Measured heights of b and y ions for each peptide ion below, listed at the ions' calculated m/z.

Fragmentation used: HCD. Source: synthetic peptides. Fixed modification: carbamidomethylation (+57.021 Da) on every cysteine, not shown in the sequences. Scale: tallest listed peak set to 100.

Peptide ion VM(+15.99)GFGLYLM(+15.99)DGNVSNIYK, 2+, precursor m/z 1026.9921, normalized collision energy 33
147.1128	93 [y1]
247.1111	100 [b2]
304.1326	62 [b3]
310.1761	55 [y2]
624.3351	82 [y5]
894.4680	70 [y8]
1009.4949	91 [y9]
1156.5303	66 [y10]
1269.6144	56 [y11]
1432.6777	89 [y12]

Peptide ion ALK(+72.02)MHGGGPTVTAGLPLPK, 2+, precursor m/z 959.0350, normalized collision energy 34
147.1128	46 [y1]
244.1656	100 [y2]
357.2496	4 [y3]
385.2445	37 [b3]
454.3024	26 [y4]
516.2850	3 [b4]
624.4079	3 [y6]
653.3439	8 [b5]
695.4450	3 [y7]
701.3961	5 [y15 2+]
710.3654	8 [b6]
767.3868	5 [b7]
796.4927	4 [y8]
824.4083	6 [b8]
1121.5771	4 [b11]
1207.7045	3 [y13]
1264.7260	8 [y14]
1350.6835	7 [b14]
1401.7849	4 [y15]
1463.7675	6 [b15]

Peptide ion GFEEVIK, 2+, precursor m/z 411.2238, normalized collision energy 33
147.1128	100 [y1]
205.0972	51 [b2]
260.1969	84 [y2]
334.1397	6 [b3]
359.2653	31 [y3]
488.3079	25 [y4]
617.3505	88 [y5]

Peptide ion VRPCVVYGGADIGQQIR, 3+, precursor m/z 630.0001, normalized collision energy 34
175.1190	19 [y1]
256.1768	5 [b2]
257.1338	2 [b4 2+]
288.2030	10 [y2]
306.6679	4 [b5 2+]
356.2021	5 [b6 2+]
357.7165	2 [y6 2+]
416.2616	8 [y3]
437.7338	2 [b7 2+]
466.2446	4 [b8 2+]
494.7553	3 [b9 2+]
513.2602	12 [b4]
530.2739	1 [b10 2+]
544.3202	13 [y4]
587.7873	1 [b11 2+]
589.3016	1 [y11 2+]
601.3416	100 [y5]
612.3286	33 [b5]
711.3970	52 [b6]
714.4257	34 [y6]
829.4526	33 [y7]
857.4407	1 [b16 2+]
874.4604	16 [b7]
900.4897	7 [y8]
931.4818	9 [b8]
957.5112	14 [y9]
988.5033	17 [b9]
1014.5327	36 [y10]
1059.5404	4 [b10]
1174.5674	43 [b11]
1177.5961	22 [y11]
1276.6644	1 [y12]
1287.6514	1 [b12]
1344.6729	1 [b13]

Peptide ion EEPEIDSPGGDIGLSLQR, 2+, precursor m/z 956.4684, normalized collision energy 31
175.1190	25 [y1]
259.0925	20 [b2]
303.1775	9 [y2]
356.1452	4 [b3]
416.2616	12 [y3]
485.1878	11 [b4]
503.2936	22 [y4]
556.8066	9 [y11 2+]
598.2719	8 [b5]
600.3226	2 [y12 2+]
616.3777	7 [y5]
673.3992	17 [y6]
714.3781	2 [y14 2+]
786.4832	17 [y7]
800.3309	4 [b7]
827.4258	28 [y16 2+]
901.5101	3 [y8]
958.5316	6 [y9]
1015.5531	12 [y10]
1112.6058	100 [y11]
1199.6378	42 [y12]
1239.5376	1 [b12]
1296.5590	1 [b13]
1314.6648	56 [y13]
1427.7489	13 [y14]
1496.6750	1 [b15]
1556.7915	4 [y15]
1653.8442	3 [y16]